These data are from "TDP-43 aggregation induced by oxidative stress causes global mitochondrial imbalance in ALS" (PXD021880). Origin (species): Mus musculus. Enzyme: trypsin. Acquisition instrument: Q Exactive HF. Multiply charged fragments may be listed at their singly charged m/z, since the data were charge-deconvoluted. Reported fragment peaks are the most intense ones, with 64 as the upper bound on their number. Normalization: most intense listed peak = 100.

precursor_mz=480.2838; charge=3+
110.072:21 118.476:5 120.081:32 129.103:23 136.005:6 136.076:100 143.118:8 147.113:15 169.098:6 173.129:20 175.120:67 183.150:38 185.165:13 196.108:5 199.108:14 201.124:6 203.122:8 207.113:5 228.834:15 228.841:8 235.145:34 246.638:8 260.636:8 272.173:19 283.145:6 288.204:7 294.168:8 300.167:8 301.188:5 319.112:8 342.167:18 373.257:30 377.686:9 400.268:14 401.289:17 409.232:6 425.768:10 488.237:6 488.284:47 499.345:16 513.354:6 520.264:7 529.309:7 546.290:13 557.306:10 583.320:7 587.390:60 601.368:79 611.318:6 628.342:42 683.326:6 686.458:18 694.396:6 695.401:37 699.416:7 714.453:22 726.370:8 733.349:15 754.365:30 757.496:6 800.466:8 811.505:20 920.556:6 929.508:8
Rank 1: NK(cam)TGVAPIIDVVR - 70% / other - 30%
Precursor neutral mass: 1437.830 Da
Fragment matches:
110.072 21 ?
118.476 5 ?
120.081 32 ?
129.103 23 ?
136.005 6 ?
136.076 100 ?
143.118 8 ?
147.113 15 ?
169.098 6 ?
173.129 20 ?
175.120 67 y1
183.150 38 ?
185.165 13 ?
196.108 5 ?
199.108 14 ?
201.124 6 ?
203.122 8 ?
207.113 5 ?
228.834 15 ?
228.841 8 ?
235.145 34 ?
246.638 8 ?
260.636 8 ?
272.173 19 a2
283.145 6 ?
288.204 7 ?
294.168 8 ?
300.167 8 b2
301.188 5 y5++
319.112 8 ?
342.167 18 ?
373.257 30 y3
377.686 9 ?
400.268 14 ?
401.289 17 ?
409.232 6 ?
425.768 10 ?
488.237 6 ?
488.284 47 y4
499.345 16 ?
513.354 6 ?
520.264 7 ?
529.309 7 a5
546.290 13 ?
557.306 10 b5
583.320 7 ?
587.390 60 ?
601.368 79 y5
611.318 6 b6-NH3
628.342 42 b6
683.326 6 ?
686.458 18 ?
694.396 6 ?
695.401 37 ?
699.416 7 ?
714.453 22 y6
726.370 8 ?
733.349 15 ?
754.365 30 ?
757.496 6 ?
800.466 8 ?
811.505 20 y7
920.556 6 ?
929.508 8 ?